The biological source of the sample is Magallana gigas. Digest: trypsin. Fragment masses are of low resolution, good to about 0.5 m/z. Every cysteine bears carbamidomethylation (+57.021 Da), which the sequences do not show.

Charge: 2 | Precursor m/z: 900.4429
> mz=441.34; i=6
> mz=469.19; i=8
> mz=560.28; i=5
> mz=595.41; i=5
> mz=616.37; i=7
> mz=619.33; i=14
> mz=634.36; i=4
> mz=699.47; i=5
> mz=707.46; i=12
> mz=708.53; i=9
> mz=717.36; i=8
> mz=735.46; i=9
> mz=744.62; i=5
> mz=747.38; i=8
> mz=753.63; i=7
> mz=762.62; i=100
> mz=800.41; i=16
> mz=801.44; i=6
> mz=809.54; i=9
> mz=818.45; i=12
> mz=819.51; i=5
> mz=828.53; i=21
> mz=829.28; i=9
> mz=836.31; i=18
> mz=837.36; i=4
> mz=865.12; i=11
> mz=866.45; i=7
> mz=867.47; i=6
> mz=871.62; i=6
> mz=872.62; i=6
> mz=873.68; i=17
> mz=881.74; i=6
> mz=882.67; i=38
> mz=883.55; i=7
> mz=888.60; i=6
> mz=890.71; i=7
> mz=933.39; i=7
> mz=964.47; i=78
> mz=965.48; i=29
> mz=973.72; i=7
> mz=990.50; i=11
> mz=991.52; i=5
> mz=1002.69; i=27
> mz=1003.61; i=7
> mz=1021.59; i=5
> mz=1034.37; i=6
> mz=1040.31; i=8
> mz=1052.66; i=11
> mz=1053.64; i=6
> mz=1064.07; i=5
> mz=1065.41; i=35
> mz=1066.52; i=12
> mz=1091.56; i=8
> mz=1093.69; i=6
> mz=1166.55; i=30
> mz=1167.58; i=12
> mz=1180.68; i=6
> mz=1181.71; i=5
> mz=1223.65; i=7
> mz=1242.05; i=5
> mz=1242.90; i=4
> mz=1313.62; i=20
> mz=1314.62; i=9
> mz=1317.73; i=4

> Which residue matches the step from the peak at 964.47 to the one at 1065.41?
It works out to 100.94, which fits threonine (T) (residue mass 101.05).

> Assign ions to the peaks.
| m/z | ion |
|---|---|
| 469.19 | b(4)-18 |
| 616.37 | b(5)-18 |
| 634.36 | b(5) |
| 707.46 | y(6) |
| 717.36 | b(6)-18 |
| 735.46 | b(6) |
| 762.62 | y(13)(2+) |
| 818.45 | b(7)-18 |
| 819.51 | b(7)-18 iso1 |
| 836.31 | b(7) |
| 837.36 | b(7) iso1 |
| 933.39 | b(8) |
| 964.47 | y(8) |
| 965.48 | y(8) iso1 |
| 1065.41 | y(9) |
| 1066.52 | y(9) iso1 |
| 1093.69 | b(9) |
| 1166.55 | y(10) |
| 1167.58 | y(10) iso1 |
| 1313.62 | y(11) |
| 1314.62 | y(11) iso1 |

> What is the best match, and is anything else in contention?
- EFPIFTTPCPSNVYK 90%

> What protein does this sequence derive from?
Fibropellin-1 (A0A8W8JHD7), residues 2694 to 2708.

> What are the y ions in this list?
y6, y8, y9, y10, y11 and y13.

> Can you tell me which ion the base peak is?
m/z: 762.62 | Ion: y(13)(2+) | Description: the last 13 residues (PIFTTPCPSNVYK), charge 2+